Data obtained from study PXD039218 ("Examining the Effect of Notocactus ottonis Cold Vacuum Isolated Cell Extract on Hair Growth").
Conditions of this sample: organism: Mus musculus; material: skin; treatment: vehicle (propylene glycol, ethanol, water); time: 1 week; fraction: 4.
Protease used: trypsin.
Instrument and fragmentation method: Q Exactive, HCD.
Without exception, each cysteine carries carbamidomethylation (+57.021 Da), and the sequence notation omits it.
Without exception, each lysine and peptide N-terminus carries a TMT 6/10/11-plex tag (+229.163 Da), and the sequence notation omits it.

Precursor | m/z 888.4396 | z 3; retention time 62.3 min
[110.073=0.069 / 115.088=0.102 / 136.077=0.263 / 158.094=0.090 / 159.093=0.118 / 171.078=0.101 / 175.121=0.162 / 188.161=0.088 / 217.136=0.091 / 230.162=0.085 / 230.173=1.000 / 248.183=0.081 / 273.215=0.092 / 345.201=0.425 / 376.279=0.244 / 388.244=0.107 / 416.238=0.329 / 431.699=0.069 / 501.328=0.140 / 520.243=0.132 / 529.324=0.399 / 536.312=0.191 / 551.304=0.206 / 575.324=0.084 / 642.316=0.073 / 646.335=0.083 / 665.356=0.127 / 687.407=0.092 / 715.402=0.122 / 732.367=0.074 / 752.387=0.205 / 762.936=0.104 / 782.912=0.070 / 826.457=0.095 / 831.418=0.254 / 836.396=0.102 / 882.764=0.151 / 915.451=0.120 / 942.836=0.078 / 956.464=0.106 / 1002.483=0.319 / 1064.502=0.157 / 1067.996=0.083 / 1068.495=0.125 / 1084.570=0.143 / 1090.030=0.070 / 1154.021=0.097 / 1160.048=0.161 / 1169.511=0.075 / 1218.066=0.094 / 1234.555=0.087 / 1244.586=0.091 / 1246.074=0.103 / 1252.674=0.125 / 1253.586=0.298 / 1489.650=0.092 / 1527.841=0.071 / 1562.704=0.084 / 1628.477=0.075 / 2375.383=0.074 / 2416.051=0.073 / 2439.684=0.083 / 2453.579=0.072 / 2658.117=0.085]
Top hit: DAIWTERPFNSDSYSECK (prob. 0.99)
Modifications: only the fixed ones; Elemental formula: C111[13C]8H177N27[15N]2O38S; Bond coverage: 11 of 17; Measured neutral mass: 2662.297 Da
Peak labels:
[110.073=0.069 [?] / 115.088=0.102 [?] / 136.077=0.263 [imm(Y)] / 158.094=0.090 [?] / 159.093=0.118 [imm(W)] / 171.078=0.101 [?] / 175.121=0.162 [?] / 188.161=0.088 [?] / 217.136=0.091 [?] / 230.162=0.085 [?] / 230.173=1.000 [whole tag] / 248.183=0.081 [?] / 273.215=0.092 [?] / 345.201=0.425 [b1] / 376.279=0.244 [y1] / 388.244=0.107 [a2] / 416.238=0.329 [b2] / 431.699=0.069 [?] / 501.328=0.140 [a3] / 520.243=0.132 [?] / 529.324=0.399 [b3] / 536.312=0.191 [y2] / 551.304=0.206 [b7 2+] / 575.324=0.084 [?] / 642.316=0.073 [?] / 646.335=0.083 [?] / 665.356=0.127 [y3] / 687.407=0.092 [a4] / 715.402=0.122 [b4] / 732.367=0.074 [?] / 752.387=0.205 [y4] / 762.936=0.104 [?] / 782.912=0.070 [?] / 826.457=0.095 [?] / 831.418=0.254 [b12 2+] / 836.396=0.102 [?] / 882.764=0.151 [precursor-NH3 3+] / 915.451=0.120 [y5] / 942.836=0.078 [?] / 956.464=0.106 [b14 2+] / 1002.483=0.319 [y6] / 1064.502=0.157 [b16 2+] / 1067.996=0.083 [y15 2+] / 1068.495=0.125 [y15 2+ 13C] / 1084.570=0.143 [b7-NH3] / 1090.030=0.070 [?] / 1154.021=0.097 [?] / 1160.048=0.161 [y17 2+] / 1169.511=0.075 [?] / 1218.066=0.094 [?] / 1234.555=0.087 [?] / 1244.586=0.091 [?] / 1246.074=0.103 [?] / 1252.674=0.125 [?] / 1253.586=0.298 [?] / 1489.650=0.092 [?] / 1527.841=0.071 [?] / 1562.704=0.084 [y11] / 1628.477=0.075 [?] / 2375.383=0.074 [?] / 2416.051=0.073 [?] / 2439.684=0.083 [?] / 2453.579=0.072 [?] / 2658.117=0.085 [?]]